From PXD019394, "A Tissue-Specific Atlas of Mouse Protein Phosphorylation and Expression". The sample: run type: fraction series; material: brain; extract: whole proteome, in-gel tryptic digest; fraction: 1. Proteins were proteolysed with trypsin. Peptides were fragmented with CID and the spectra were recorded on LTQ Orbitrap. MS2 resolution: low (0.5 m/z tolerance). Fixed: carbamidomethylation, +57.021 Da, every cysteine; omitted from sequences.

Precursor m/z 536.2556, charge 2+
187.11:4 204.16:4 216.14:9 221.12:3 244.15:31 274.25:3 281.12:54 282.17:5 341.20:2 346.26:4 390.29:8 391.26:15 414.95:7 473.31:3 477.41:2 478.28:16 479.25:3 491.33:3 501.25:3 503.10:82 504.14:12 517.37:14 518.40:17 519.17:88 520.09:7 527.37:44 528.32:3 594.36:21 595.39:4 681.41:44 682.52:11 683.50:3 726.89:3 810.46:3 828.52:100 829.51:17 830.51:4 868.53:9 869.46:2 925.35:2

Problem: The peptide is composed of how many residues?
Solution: Number of residues: 9.

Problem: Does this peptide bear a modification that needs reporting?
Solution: The answer is no.

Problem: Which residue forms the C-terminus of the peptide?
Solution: Lysine, K.

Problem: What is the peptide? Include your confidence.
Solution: GWFSGFWGK 99%

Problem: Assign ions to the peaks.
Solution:
187.11  y(2)-NH3
204.16  y(2)
216.14  a(2)
244.15  b(2)
341.20  y(6)++
390.29  y(3)
391.26  b(3)
414.95  y(7)++
478.28  b(4)
479.25  b(4) iso1
517.37  b(5)-H2O
527.37  precursor-H2O++
594.36  y(5)
595.39  y(5) iso1
681.41  y(6)
682.52  y(6) iso1
810.46  y(7)-H2O
828.52  y(7)
829.51  y(7) iso1
868.53  b(7)
869.46  b(7) iso1
925.35  b(8)

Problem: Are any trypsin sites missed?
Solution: Missed sites: 0.

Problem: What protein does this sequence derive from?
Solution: Intermembrane lipid transfer protein VPS13C (Vps13c, Q8BX70), residues 471 to 479.

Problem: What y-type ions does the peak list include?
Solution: y2, y3, y5, y6 and y7.